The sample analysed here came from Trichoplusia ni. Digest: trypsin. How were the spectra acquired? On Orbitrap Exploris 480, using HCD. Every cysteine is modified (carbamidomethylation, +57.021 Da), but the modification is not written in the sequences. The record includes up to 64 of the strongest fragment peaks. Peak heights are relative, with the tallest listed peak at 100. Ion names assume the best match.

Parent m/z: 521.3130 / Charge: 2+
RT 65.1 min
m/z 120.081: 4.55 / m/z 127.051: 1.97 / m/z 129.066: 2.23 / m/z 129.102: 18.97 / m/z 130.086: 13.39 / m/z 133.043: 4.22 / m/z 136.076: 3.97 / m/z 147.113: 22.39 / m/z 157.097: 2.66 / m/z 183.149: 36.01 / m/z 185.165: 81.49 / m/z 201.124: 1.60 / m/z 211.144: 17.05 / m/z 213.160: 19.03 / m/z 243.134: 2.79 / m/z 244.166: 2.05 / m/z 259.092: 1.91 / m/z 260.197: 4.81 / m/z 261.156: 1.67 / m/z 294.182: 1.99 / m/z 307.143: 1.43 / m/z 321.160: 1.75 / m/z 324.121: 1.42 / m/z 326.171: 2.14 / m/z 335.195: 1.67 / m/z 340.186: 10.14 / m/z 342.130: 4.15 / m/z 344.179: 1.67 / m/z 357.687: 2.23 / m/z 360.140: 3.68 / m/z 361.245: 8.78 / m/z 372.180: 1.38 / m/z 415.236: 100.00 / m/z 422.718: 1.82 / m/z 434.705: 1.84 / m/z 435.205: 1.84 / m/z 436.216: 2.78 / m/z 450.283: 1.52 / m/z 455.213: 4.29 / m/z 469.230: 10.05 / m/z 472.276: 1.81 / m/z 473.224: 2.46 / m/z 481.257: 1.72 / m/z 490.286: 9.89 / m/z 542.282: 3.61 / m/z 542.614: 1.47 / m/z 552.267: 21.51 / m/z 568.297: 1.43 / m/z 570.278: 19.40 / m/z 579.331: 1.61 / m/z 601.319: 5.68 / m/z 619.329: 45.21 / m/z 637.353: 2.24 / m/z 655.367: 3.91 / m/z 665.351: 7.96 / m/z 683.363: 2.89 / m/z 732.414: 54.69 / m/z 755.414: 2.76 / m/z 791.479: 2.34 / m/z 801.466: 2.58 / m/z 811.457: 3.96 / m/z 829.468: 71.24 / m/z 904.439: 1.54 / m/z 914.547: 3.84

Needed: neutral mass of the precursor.
1040.611 Da; that is (m/z − 1.00728) times 2.

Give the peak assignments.
129.102 y1-H2O, 130.086 y1-NH3, 147.113 y1, 183.149 internal-PL-CO, 185.165 a2, 211.144 internal-PL, 213.160 b2, 243.134 internal-LE, 259.092 internal-EE, 260.197 y2, 326.171 internal-ETI-H2O, 340.186 internal-PLE, 342.130 internal-EET-H2O, 344.179 internal-ETI, 360.140 internal-EET, 361.245 y3, 415.236 y7(2+), 469.230 internal-PLEE, 472.276 y4-H2O, 473.224 internal-LEET, 490.286 y4, 570.278 internal-PLEET, 601.319 y5-H2O, 619.329 y5, 683.363 internal-PLEETI, 732.414 y6, 811.457 y7-H2O, 829.468 y7

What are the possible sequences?
* LVPLEETIK, 99%

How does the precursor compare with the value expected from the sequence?
The theoretical value, m/z 521.3132, yields a relative error of -0.3 ppm.

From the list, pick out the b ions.
b2.

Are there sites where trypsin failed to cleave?
It has none.

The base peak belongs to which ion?
The peak at m/z 415.236 comes from y7(2+), that is, the last 7 residues (PLEETIK), charge 2+.